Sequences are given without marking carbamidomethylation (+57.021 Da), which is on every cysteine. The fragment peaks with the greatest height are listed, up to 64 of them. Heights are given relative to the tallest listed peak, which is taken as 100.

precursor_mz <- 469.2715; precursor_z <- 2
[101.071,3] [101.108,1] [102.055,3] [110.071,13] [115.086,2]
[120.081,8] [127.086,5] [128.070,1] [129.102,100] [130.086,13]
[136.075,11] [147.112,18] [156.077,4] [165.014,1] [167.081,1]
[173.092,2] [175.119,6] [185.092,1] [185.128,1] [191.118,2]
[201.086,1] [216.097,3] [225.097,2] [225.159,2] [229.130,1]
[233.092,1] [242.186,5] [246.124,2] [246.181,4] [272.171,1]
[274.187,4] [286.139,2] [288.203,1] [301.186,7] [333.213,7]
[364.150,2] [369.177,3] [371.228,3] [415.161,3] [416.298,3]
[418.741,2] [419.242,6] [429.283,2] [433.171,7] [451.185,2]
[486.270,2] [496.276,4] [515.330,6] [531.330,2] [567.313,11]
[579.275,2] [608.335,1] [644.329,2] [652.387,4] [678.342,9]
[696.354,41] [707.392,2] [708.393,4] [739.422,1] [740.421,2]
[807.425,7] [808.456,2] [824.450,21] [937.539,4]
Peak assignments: immonium K (101.108); immonium E (102.055); y1-18 (129.102); y1-17 (130.086); immonium Y (136.075); y1 (147.112); b2-17 (225.159); b2 (242.186); y2 (246.181); y3 (333.213); internal EAY (364.150); b3 (371.228); internal EAYS (451.185); y4 (496.276); y5 (567.313); y6-18 (678.342); y6 (696.354); y7-17 (807.425); y7 (824.450); precursor (937.539)
Possible identities:
- LKEAYSVK [99%]
Molecular formula: C43H72N10O13
Calculated mass: 936.5280 Da
Matched intensity: 67%
Bond coverage: 7 of 7
Protein: Pre-mRNA-processing-splicing factor 8 (PRPF8, Q6P2Q9)
Location: 846-853
Species: Homo sapiens
Order not fixed by the main ion series: none

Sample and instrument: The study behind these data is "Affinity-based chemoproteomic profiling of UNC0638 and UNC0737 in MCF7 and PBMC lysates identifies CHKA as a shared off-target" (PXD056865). The sample was taken from Homo sapiens. Experimental condition: strain: peripheral blood mononuclear cells; material: whole cell lysate; extract: affinity pull-down on immobilised UNC0965 (biotinylated UNC0638). Digestion of the proteins employed trypsin. Instrument = Q Exactive. The peak lists were processed by MaxQuant, which moves fragments of known charge to their 1+ m/z.